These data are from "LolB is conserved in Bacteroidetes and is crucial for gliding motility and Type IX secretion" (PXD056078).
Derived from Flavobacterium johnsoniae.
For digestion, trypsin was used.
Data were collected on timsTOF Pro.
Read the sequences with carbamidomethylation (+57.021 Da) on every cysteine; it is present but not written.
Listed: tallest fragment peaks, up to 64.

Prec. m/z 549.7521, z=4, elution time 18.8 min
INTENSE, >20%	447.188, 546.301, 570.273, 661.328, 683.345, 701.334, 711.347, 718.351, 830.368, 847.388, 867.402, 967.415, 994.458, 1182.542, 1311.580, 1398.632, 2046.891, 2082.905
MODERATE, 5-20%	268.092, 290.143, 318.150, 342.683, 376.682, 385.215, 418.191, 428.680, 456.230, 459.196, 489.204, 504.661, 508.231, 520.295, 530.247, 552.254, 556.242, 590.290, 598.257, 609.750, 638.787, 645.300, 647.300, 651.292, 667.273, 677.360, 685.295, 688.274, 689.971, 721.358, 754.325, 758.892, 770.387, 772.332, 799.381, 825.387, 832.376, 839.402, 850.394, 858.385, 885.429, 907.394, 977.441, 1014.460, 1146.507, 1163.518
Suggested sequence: IDRYYSSESTFEGDNERK (confidence 0.99)
PTMs: none
Calculated monoisotopic mass: 2194.9767 Da
Error: +1.2 ppm
Backbone bonds with an ion: 11 of 17
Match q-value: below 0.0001
Observed mass: 2194.979 Da
Stretches of unproven order: D2-R3, S9-T10, N15-K18
Peak assignments: 546.301: y4 | 661.328: y5 | 718.351: y6 | 847.388: y7 | 994.458: y8 | 1182.542: y10 | 1311.580: y11 | 1398.632: y12 | 2082.905: y17 | 385.215: b3 | 711.347: b5 | 1014.460: b8 | 701.334: y6-NH3 | 830.368: y7-NH3 | 977.441: y8-NH3 | 647.300: y11-H2O++ | 867.402: b7-H2O